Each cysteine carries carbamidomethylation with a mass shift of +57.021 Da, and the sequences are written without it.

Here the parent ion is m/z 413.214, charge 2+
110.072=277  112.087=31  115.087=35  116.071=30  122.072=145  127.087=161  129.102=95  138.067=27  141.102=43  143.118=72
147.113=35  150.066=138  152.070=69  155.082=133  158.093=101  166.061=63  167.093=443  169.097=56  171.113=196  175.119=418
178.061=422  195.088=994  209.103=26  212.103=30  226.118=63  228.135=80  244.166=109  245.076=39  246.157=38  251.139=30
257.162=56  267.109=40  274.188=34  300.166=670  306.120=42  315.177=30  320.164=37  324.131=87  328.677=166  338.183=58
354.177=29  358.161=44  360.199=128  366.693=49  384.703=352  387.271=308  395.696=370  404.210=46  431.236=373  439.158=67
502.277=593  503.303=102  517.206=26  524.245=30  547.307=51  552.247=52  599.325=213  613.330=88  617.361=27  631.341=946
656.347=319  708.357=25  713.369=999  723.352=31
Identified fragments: 175.119 y1; 274.188 y2; 387.271 y3; 631.341 y5; 384.703 y6++; 195.088 b2; 324.131 b3; 439.158 b4; 552.247 b5; 158.093 y1-NH3; 257.162 y2-NH3; 613.330 y5-H2O; 306.120 b3-H2O; 167.093 a2; 524.245 a5; 404.210 p-H2O++; 358.161 internal EDL; 110.072 imm. H; 112.087 imm. R-NH3
Interpretation: GHEDLVR, near certain
Elemental formula: C34H56N12O12 | Matched intensity: 41% | Bonds covered: 6 of 6 | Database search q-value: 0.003 | Source protein: Phosphopantetheine adenylyltransferase (coaD, Q2T1C2) | Position in protein: 16-22 | Species: Burkholderia thailandensis

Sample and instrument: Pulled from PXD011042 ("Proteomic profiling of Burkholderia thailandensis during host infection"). The study's record names Homo sapiens and Burkholderia thailandensis. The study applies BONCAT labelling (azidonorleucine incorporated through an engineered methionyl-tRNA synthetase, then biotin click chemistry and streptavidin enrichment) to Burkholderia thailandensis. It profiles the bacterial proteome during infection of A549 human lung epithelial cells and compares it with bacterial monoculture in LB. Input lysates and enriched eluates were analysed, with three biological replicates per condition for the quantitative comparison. Experimental condition: extract: total lysate (input); fraction: gel band 9. Proteolytic enzyme: trypsin. Tandem mass spectra were obtained on Q Exactive.